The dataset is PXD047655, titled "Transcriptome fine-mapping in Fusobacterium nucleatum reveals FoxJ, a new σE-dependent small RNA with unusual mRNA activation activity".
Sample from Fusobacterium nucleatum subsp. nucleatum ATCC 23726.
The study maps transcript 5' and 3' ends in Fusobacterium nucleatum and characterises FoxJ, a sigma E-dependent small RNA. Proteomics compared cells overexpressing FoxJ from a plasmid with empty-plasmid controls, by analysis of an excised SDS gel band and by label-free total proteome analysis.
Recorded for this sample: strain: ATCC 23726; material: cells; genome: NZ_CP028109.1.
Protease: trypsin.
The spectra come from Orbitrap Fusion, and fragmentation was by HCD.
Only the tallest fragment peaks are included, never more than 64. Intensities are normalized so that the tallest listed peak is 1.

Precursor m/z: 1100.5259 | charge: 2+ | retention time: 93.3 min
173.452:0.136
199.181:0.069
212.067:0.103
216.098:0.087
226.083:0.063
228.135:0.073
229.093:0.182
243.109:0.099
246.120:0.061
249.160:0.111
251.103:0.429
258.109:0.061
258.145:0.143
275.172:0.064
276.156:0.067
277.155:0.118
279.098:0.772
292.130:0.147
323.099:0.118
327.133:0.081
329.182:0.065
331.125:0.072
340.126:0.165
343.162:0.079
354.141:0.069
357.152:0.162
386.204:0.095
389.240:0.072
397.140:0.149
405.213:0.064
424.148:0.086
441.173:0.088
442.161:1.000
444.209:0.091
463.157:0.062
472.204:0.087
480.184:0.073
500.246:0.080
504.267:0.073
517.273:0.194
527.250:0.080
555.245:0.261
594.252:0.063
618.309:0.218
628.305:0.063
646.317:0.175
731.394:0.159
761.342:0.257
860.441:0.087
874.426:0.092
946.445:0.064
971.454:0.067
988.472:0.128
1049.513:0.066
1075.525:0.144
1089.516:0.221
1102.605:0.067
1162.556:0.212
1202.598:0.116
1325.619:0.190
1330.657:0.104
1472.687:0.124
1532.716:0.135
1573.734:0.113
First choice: DYYLISDGAITNIDENQQK (99%)
Mods: none; Theoretical neutral mass: 2199.0332 Da; Intensity explained: 61%; Protein match: Peptidase, S41 family (ctpA, D5RD53); Residues: 380-398; Order not shown by the fragments: D1-Y2, S6-D7, G8-A9, N16-Q17, Q18-K19
Peak labels:
275.172  y2 +QK
517.273  y4 +NQ
646.317  y5 +E
761.342  y6 +D
874.426  y7 +I
988.472  y8 +N
1089.516  y9 +T
1202.598  y10 +I
1330.657  y12 +GA
1532.716  y14 +SD
279.098  b2 +DY
442.161  b3 +Y
555.245  b4 +L
258.145  y2-NH3
386.204  y3-NH3
500.246  y4-NH3
628.305  y5-H2O
971.454  y8-NH3
424.148  b3-H2O
251.103  a2
527.250  a4
216.098  int(TN)
228.135  int(NI)
243.109  int(NQ)
249.160  int(YL-CO)
277.155  int(YL)
327.133  int(YY)
329.182  int(ITN)
331.125  int(SDGA)
343.162  int(NID)
444.209  int(TNID)
472.204  int(NIDE)
Likely co-fragmented peptide: NNQTGLTFYSSQELNDLEK (2+), giving b2 229.093, y2 276.156, b3 357.152, y3 389.240, y4 504.267, y5 618.309, y6 731.394, y7 860.441, y9 1075.525, y10 1162.556, y11 1325.619, y12 1472.687, y13 1573.734